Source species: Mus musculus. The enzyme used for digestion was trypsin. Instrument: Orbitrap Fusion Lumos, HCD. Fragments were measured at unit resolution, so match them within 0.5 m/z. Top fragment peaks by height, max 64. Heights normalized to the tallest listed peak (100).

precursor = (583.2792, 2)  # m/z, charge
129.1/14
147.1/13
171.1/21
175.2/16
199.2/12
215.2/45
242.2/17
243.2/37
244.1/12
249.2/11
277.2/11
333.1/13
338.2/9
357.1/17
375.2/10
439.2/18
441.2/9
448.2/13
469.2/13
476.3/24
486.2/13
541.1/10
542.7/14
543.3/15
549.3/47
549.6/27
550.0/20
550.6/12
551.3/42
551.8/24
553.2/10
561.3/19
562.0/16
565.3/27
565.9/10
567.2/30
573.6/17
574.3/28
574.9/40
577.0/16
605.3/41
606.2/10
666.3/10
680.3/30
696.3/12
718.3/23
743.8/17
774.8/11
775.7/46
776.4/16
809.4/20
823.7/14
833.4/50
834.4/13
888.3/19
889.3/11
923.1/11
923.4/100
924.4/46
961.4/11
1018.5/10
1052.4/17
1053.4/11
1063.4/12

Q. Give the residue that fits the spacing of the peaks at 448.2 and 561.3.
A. Subtraction gives 113.1, which matches the residue mass of leucine or isoleucine (L/I) (113.1).

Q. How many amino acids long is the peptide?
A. The peptide has 10 residues.

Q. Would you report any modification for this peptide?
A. Yes, specifically oxidation on M1.

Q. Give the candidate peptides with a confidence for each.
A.
* M[Oxidation]GQDLETSLR 0.99

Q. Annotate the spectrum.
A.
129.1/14 [n/a]
147.1/13 [n/a]
171.1/21 [n/a]
175.2/16 [y1]
199.2/12 [n/a]
215.2/45 [n/a]
242.2/17 [n/a]
243.2/37 [n/a]
244.1/12 [n/a]
249.2/11 [n/a]
277.2/11 [n/a]
333.1/13 [b3]
338.2/9 [n/a]
357.1/17 [n/a]
375.2/10 [y3]
439.2/18 [n/a]
441.2/9 [n/a]
448.2/13 [b4]
469.2/13 [n/a]
476.3/24 [y4]
486.2/13 [n/a]
541.1/10 [n/a]
542.7/14 [n/a]
543.3/15 [n/a]
549.3/47 [n/a]
549.6/27 [n/a]
550.0/20 [n/a]
550.6/12 [n/a]
551.3/42 [n/a]
551.8/24 [n/a]
553.2/10 [n/a]
561.3/19 [b5]
562.0/16 [n/a]
565.3/27 [n/a]
565.9/10 [n/a]
567.2/30 [n/a]
573.6/17 [n/a]
574.3/28 [precursor-H2O(2+)]
574.9/40 [n/a]
577.0/16 [n/a]
605.3/41 [y5]
606.2/10 [y5 iso1]
666.3/10 [n/a]
680.3/30 [n/a]
696.3/12 [n/a]
718.3/23 [y6]
743.8/17 [n/a]
774.8/11 [n/a]
775.7/46 [n/a]
776.4/16 [n/a]
809.4/20 [n/a]
823.7/14 [n/a]
833.4/50 [y7]
834.4/13 [y7 iso1]
888.3/19 [n/a]
889.3/11 [n/a]
923.1/11 [n/a]
923.4/100 [n/a]
924.4/46 [n/a]
961.4/11 [y8]
1018.5/10 [y9]
1052.4/17 [n/a]
1053.4/11 [n/a]
1063.4/12 [n/a]

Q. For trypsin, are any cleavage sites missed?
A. Missed cleavages: none.

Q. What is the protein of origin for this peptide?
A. Schlafen family member 9 (Slfn9, B1ARD6), residues 74 to 83; number of other genes with the same peptide: 2.

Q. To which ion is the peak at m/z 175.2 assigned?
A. The peak at m/z 175.2 is the ion y1, which here means the last residue (R), charge 1+.